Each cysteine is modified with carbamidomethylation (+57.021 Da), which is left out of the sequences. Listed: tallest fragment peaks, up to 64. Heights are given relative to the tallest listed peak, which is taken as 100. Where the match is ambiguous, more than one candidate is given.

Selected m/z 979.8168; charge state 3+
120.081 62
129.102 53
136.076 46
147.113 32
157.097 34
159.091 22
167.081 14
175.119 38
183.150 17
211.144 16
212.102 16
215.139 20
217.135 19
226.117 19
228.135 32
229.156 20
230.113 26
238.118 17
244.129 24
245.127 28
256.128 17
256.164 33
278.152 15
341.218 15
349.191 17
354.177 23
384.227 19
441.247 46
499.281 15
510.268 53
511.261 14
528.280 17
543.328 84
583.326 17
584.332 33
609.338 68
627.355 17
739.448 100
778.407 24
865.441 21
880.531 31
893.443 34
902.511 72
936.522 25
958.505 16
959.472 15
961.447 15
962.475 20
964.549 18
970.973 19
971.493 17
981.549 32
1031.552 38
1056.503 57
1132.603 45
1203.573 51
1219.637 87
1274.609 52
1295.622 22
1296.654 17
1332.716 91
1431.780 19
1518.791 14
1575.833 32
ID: TKDYPFVVDETPSAIAFYDTQTVAMK [0.90]
Modified residues: none
Theoretical neutral mass: 2936.4154 Da
Error: +4.5 ppm
Intensity explained: 26%
Cleavages seen: 9 of 25
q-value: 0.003
Residues whose order the peaks leave open: T1-T11, P12-I15, T20-V23
Identified fragments: 120.081: Imm-F; 1056.503: y9; 129.102: y1-H2O; 1274.609: y11; 1203.573: y10; 136.076: Imm-Y; 893.443: y8; 256.164: AIA internal; 147.113: y1; 778.407: y7; 1295.622: b11; 238.118: PSA-H2O internal; 256.128: PSA internal; 349.191: y3; 278.152: y2

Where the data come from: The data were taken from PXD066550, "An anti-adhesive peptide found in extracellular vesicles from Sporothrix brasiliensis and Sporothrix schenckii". This one is from Sporothrix sp. The digest was prepared with trypsin. The measurements used Orbitrap Exploris 480 as the mass spectrometer and HCD for fragmentation.